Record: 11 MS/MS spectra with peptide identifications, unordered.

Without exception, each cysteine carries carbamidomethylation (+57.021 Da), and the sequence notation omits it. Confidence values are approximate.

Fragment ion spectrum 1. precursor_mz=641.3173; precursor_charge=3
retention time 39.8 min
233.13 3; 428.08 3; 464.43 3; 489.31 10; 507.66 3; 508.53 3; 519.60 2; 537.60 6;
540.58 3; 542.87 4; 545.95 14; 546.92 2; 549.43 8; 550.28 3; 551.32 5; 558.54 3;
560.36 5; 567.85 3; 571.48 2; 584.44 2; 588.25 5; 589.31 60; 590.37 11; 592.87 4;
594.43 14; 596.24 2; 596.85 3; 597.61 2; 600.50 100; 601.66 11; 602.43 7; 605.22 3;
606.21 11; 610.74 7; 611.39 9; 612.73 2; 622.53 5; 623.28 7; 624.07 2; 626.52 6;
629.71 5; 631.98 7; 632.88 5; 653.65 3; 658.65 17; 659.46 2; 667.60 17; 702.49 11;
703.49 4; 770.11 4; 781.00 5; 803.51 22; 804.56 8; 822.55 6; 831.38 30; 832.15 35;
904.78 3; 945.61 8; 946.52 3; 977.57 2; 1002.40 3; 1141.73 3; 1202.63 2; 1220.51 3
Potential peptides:
- EMTLPELIEWGFNNTK: 0.90
Chemical formula: C87H132N20O27S
Protein: Phage protein (SAMEA1029512_02729, A0A2I7Y979)
Protein positions: 9-24
Annotated peaks: 623.28 y5, 611.39 y10++, 831.38 y14++, 464.43 b8++, 606.21 y5-NH3, 489.31 y8-H2O++, 545.95 y9-H2O++, 233.13 a2

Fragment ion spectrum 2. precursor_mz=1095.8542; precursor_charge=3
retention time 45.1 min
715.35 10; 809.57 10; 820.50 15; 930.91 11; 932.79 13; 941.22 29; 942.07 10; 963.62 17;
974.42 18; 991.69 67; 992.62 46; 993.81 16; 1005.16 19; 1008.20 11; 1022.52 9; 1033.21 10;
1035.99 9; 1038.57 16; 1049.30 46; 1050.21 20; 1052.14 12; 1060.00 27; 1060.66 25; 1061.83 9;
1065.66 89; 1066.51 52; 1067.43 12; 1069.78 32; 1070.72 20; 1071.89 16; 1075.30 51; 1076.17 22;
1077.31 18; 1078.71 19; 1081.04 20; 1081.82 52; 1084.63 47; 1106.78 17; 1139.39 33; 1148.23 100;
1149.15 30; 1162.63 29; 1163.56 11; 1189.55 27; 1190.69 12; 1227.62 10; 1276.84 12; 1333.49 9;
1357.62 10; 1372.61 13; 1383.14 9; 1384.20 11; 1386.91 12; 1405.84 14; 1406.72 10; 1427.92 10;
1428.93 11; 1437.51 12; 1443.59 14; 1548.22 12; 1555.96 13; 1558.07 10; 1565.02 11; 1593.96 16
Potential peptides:
- VGTRCCTKPESERMPCTEDYLSLILNR: 0.90
Chemical formula: C135H225N41O46S4
Protein: Albumin (ALB, P02769)
Protein positions: 456-482
Annotated peaks: 715.35 y6, 991.69 y8, 1106.78 y9, 941.22 y15++, 1049.30 y17++, 963.62 b8, 1060.66 b9, 1189.55 b10, 1405.84 b12, 1148.23 b19++, 1081.82 b18-H2O++, 1276.84 y21++ or b11, 1593.96 y13 or y26++, 992.62 y8 isotope, 1061.83 b9 isotope, 1190.69 b10 isotope, 1406.72 b12 isotope

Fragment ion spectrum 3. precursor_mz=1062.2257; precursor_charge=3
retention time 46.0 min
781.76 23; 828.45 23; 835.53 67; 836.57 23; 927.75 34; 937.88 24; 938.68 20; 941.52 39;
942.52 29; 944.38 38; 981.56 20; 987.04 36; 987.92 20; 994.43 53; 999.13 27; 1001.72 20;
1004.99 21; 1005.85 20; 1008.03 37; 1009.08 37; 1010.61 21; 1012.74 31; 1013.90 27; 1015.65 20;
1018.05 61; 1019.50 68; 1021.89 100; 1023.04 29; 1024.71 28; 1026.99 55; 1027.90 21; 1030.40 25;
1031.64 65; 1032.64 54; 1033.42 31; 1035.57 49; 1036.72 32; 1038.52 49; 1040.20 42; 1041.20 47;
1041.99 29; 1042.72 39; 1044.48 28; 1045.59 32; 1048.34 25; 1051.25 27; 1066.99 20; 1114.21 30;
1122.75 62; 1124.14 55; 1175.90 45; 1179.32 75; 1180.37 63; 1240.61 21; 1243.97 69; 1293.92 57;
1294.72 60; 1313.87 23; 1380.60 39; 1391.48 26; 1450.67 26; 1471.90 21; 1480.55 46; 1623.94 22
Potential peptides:
- IIEAGDTKLLPGSLVDIHNFTDANREAFK: 0.90
Chemical formula: C142H226N38O45
Protein: DNA-directed RNA polymerase subunit beta' (rpoC, P60284)
Protein positions: 1084-1112
Annotated peaks: 835.53 y7, 1122.75 y20++, 1179.32 y21++, 1293.92 y23++, 987.04 y27+++, 1024.71 y28+++, 828.45 b8, 941.52 b9, 994.43 b19++, 1175.90 b22++, 836.57 y7 isotope, 942.52 b9 isotope

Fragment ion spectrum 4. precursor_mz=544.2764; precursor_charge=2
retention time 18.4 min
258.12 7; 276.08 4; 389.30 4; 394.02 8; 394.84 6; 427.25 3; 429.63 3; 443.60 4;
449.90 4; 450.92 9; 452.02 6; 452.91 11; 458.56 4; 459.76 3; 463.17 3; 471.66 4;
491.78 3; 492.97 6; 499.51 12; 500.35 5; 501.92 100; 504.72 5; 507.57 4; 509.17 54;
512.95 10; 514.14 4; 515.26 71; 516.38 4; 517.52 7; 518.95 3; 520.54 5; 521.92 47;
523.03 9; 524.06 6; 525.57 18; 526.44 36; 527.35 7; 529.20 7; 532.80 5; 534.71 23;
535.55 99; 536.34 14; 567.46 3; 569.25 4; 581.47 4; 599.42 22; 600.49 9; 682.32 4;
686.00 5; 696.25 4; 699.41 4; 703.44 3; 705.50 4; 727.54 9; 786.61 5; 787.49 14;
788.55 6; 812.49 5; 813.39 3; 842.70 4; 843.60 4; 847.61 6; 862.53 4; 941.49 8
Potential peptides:
- GPALDMNLEK: 0.85
Chemical formula: C46H78N12O16S
Annotated peaks: 276.08 y2, 389.30 y3, 862.53 y7, 699.41 b7, 812.49 b8, 941.49 b9, 258.12 y2-H2O, 682.32 b7-NH3, 535.55 prec-H2O++, 813.39 b8 isotope

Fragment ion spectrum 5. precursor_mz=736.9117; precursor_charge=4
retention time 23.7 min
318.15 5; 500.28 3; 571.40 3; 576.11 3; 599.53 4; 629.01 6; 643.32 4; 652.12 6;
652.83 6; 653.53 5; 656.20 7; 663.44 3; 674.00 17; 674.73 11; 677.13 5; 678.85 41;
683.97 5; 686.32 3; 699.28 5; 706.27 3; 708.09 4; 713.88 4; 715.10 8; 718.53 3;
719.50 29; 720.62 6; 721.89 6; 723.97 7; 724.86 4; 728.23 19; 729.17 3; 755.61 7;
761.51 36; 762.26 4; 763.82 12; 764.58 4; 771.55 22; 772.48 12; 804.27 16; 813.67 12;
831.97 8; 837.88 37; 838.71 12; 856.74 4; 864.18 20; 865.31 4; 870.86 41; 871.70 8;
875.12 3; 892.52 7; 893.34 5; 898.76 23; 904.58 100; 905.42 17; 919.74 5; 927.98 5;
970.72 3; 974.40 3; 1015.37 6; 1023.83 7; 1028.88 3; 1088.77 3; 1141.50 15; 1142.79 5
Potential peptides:
- AYTVTKPQTTQTVSKIAQVKPNNTGIR: 0.99
Chemical formula: C128H218N38O41
Annotated peaks: 674.73 y6, 771.55 y7, 763.82 y14++, 1028.88 y19++, 1141.50 y21++, 837.88 y23+++, 870.86 y24+++, 904.58 y25+++, 761.51 b7, 1023.83 b19++, 804.27 y15-H2O++ or y22+++, 772.48 y7 isotope

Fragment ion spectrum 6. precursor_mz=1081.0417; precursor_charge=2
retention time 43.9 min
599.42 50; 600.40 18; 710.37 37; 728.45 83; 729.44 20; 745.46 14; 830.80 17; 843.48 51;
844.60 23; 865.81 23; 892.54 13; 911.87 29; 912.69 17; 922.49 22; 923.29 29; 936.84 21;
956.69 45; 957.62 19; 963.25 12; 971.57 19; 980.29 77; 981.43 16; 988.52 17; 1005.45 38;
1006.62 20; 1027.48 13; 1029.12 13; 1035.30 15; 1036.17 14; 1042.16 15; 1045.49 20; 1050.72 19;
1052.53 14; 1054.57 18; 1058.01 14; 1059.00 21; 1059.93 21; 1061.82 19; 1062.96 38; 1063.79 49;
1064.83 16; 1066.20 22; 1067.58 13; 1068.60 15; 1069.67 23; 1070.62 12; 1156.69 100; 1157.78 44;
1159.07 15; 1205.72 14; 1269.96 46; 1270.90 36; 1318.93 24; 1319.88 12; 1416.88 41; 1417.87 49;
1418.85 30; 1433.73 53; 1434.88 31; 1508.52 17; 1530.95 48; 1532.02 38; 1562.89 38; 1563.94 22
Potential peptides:
- SDDNAKNFISLLDEPNVAAK: 0.99
Chemical formula: C93H149N25O34
Protein: Tryptophan--tRNA ligase (trpS, P67592)
Protein positions: 197-216
Annotated peaks: 599.42 y6, 728.45 y7, 843.48 y8, 956.69 y9, 1069.67 y10, 1156.69 y11, 1269.96 y12, 1416.88 y13, 1530.95 y14, 865.81 y16++, 922.49 y17++, 980.29 y18++, 745.46 b7, 892.54 b8, 1005.45 b9, 1205.72 b11, 1433.73 b13, 1562.89 b14, 988.52 b9-NH3, 600.40 y6 isotope, 729.44 y7 isotope, 844.60 y8 isotope, 957.62 y9 isotope, 1006.62 b9 isotope, 1070.62 y10 isotope, 1157.78 y11 isotope, 1270.90 y12 isotope, 1434.88 b13 isotope, 1532.02 y14 isotope, 1563.94 b14 isotope

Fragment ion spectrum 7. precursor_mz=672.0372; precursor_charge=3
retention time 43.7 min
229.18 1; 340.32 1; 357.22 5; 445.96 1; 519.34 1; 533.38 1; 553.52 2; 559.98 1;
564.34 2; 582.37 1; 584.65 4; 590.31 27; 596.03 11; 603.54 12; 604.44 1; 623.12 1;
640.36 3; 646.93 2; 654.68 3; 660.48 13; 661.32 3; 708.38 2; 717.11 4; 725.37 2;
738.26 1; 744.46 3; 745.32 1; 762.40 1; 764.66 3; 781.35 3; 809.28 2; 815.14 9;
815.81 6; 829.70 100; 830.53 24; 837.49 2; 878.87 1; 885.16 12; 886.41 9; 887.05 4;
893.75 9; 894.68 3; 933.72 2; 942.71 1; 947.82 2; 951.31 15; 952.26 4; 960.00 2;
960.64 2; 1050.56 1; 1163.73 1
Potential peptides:
- LDQPQNISIDKINQFLK: 0.99
Chemical formula: C90H148N24O28
Annotated peaks: 603.54 y10++, 717.11 y12++, 829.70 y14++, 893.75 y15++, 596.03 y15+++, 951.31 y16++, 357.22 b3, 744.46 y6-H2O, 745.32 y6-H2O isotope

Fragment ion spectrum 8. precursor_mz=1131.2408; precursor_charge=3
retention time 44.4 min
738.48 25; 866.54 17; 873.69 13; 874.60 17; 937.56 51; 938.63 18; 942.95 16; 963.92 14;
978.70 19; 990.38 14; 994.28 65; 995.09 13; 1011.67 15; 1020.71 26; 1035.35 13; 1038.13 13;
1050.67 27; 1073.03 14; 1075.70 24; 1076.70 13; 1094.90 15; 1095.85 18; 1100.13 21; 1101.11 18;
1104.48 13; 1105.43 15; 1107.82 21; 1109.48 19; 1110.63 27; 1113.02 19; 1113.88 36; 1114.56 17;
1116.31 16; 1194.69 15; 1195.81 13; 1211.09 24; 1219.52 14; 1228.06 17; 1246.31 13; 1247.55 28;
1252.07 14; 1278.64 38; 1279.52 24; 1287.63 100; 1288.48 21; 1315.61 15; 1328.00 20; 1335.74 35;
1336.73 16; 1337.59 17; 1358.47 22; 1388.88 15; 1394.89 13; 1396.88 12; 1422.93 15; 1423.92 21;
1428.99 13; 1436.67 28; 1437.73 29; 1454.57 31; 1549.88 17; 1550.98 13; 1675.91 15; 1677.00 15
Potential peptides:
- SNNGLSM[+15.9949]VPWGTKNQVILTGNNIAQGTFNATK: 0.90
Chemical formula: C146H235N43O48S
Annotated peaks: 738.48 y7, 866.54 y8, 937.56 y9, 1050.67 y10, 1278.64 y12, 1335.74 y13, 1436.67 y14, 1549.88 y15, 1287.63 y24++, 978.70 b18++, 1114.56 b21++, 1328.00 b25++ or y25-H2O++, 938.63 y9 isotope, 1279.52 y12 isotope, 1437.73 y14 isotope, 1550.98 y15 isotope

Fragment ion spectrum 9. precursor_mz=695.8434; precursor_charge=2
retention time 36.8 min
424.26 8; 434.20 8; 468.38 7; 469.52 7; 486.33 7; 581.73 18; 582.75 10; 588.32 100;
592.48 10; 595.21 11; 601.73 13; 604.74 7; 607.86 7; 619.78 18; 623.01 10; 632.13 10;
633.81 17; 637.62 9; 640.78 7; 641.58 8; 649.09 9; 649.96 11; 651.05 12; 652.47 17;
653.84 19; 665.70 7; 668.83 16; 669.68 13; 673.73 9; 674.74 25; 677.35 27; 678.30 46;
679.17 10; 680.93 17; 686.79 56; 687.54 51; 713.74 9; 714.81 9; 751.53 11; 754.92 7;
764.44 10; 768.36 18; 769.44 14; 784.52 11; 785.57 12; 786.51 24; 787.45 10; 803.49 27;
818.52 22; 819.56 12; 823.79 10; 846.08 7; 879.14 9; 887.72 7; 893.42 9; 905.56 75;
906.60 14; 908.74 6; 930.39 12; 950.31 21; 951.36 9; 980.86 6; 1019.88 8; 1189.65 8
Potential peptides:
- SNNGLSMVPWGTK: 0.99
Chemical formula: C60H95N17O19S
Annotated peaks: 588.32 y5, 818.52 y7, 905.56 y8, 1189.65 y11, 652.47 y12++, 486.33 b5, 803.49 b8, 468.38 b5-H2O, 786.51 b8-NH3, 686.79 prec-H2O++, 787.45 b8-NH3 isotope, 819.56 y7 isotope, 906.60 y8 isotope

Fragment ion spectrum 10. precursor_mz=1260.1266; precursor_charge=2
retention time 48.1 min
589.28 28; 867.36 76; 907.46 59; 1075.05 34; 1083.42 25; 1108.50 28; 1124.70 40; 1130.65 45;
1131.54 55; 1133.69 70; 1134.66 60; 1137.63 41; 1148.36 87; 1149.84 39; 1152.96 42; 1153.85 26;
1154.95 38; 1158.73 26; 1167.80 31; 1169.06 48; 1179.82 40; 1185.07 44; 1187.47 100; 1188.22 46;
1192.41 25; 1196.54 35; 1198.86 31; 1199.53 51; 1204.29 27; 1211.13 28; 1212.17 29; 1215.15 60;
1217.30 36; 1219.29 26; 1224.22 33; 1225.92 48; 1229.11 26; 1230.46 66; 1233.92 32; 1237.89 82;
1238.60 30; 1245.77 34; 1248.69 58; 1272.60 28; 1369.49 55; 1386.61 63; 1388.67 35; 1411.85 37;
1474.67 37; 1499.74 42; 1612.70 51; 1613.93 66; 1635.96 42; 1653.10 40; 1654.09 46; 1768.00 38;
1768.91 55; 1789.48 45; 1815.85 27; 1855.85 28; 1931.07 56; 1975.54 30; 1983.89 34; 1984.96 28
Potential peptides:
- SHNYSYDQLYDLINEKYLIK: 0.99
Chemical formula: C116H171N27O36
Annotated peaks: 907.46 y7, 1133.69 y9, 1248.69 y10, 1411.85 y11, 1653.10 y13, 1768.00 y14, 1931.07 y15, 1148.36 y18++, 589.28 b5, 867.36 b7, 1108.50 b9, 1386.61 b11, 1499.74 b12, 1612.70 b13, 1855.85 b15, 1983.89 b16, 1130.65 b18++, 1134.66 y9 isotope, 1654.09 y13 isotope, 1984.96 b16 isotope

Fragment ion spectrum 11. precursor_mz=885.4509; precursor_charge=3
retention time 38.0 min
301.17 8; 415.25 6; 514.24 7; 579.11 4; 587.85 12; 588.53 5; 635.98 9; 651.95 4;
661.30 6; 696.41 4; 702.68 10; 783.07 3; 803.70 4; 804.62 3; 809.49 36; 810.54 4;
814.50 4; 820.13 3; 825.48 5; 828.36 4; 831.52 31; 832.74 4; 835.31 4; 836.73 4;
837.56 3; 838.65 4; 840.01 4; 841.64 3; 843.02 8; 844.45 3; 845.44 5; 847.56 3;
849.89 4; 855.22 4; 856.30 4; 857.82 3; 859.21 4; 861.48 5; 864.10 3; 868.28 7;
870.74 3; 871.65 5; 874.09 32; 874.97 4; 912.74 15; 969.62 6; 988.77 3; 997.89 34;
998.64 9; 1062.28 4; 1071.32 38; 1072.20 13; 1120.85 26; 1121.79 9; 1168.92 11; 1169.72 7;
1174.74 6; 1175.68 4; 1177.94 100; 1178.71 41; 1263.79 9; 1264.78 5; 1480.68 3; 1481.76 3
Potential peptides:
- YHNVFGIAAYDNDPLREGIKYAK: 0.90
Chemical formula: C122H180N32O35
Annotated peaks: 1174.74 y10, 587.85 y10++, 702.68 y12++, 841.64 y14++, 912.74 y16++, 997.89 y18++, 1071.32 y19++, 1120.85 y20++, 1177.94 y21++, 301.17 b2, 415.25 b3, 514.24 b4, 661.30 b5, 831.52 b7, 1480.68 b13, 1168.92 y21-H2O++, 814.50 b7-NH3, 1175.68 y10 isotope, 1481.76 b13 isotope

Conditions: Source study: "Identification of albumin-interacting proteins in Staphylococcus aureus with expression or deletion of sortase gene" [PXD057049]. The sample was taken from Staphylococcus aureus. Experimental condition: genotype: wild type; treatment: albumin bait; extract: albumin pull-down. Protein cleavage by trypsin. Instrument: LTQ Orbitrap Elite, CID. Fragment m/z values are accurate only to about 0.5.